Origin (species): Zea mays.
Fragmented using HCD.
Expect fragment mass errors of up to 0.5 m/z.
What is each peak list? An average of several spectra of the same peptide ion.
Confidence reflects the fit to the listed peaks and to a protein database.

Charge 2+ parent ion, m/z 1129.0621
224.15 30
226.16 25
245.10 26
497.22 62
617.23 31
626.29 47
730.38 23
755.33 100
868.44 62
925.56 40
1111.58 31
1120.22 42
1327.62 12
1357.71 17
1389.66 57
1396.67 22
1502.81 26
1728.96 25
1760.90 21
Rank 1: HIFVEELGADESSLLNC(cam)VPK
Chance of being right: 0.90
Modifications: carbamidomethylation on C17 | Theoretical neutral mass: 2256.1096 Da | Bonds covered: 9 of 19 | Residues the ladder does not order: H1-V4, A9-D10, E11-S12, S13-L14, N16-K20
Fragment assignments: 617.23 = y5+; 730.38 = y6+; 1389.66 = y13+; 1502.81 = y14+; 1760.90 = y16+; 497.22 = b4+; 626.29 = b5+; 755.33 = b6+; 868.44 = b7+; 925.56 = b8+; 1111.58 = b10+; 1327.62 = b12+; 226.16 = y2-H2O+; 1396.67 = b13-H2O+; 1120.22 = precursor-H2O++